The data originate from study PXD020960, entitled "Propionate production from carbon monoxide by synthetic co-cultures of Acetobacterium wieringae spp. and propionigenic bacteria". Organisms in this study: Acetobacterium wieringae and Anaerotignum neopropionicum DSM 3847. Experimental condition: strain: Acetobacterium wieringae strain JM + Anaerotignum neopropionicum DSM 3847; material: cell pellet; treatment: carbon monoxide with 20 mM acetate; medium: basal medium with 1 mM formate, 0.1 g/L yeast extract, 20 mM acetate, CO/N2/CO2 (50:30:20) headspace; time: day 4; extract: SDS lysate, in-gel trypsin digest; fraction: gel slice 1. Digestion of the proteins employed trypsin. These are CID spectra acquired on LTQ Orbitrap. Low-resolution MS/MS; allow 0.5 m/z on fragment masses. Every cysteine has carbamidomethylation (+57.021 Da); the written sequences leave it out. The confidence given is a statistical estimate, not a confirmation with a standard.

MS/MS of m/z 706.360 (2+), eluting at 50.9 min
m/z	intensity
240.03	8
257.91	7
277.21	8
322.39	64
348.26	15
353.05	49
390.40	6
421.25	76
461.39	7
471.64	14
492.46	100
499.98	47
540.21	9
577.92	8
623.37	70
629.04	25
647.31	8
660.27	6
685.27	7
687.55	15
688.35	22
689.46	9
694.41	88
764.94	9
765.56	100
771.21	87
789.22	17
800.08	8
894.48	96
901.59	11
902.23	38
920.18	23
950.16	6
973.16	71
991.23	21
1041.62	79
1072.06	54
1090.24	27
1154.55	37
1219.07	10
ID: EQLFEAAMAVFR
Confidence: confident
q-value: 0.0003; Residues the ladder does not order: E1-Q2, F11-R12
Identified fragments:
m/z 240.03: b2-18
m/z 257.91: b2
m/z 322.39: y2
m/z 421.25: y3
m/z 492.46: y4
m/z 577.92: y10(2+)
m/z 623.37: y5
m/z 647.31: b5
m/z 694.41: y6
m/z 765.56: y7
m/z 789.22: b7
m/z 894.48: y8
m/z 1041.62: y9
m/z 1154.55: y10